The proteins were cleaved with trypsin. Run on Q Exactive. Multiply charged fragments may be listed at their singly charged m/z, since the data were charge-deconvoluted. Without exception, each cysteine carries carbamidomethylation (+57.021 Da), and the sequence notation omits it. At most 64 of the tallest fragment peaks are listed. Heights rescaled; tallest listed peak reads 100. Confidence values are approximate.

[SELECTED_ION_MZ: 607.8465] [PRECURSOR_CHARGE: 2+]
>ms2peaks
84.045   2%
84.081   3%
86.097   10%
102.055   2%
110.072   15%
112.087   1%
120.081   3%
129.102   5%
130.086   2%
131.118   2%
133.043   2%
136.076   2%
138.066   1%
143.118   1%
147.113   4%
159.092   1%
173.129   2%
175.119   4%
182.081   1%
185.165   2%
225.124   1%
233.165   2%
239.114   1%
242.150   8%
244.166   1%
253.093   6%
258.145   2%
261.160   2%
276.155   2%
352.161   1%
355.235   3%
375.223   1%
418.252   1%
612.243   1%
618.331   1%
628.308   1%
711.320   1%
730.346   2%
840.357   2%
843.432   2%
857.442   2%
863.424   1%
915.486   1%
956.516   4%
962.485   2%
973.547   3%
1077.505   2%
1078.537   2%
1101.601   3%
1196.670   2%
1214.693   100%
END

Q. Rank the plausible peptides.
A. IQLIEAESRR
P(correct): 99%

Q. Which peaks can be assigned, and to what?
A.
175.119,y1
418.252,y3
618.331,y5
973.547,y8
1101.601,y9
242.150,b2
355.235,b3
730.346,y6-NH3
843.432,y7-NH3
956.516,y8-NH3
225.124,b2-NH3
1214.693,p
84.045,imm E-H2O
86.097,imm L/I
102.055,imm E
112.087,imm R-NH3

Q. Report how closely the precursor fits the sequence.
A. Error in ppm: +0.5 (calculated m/z 607.8462).

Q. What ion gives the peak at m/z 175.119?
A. The signal at m/z 175.119 corresponds to y1, namely the last residue (R), charge 1+.

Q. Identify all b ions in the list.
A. b2 and b3.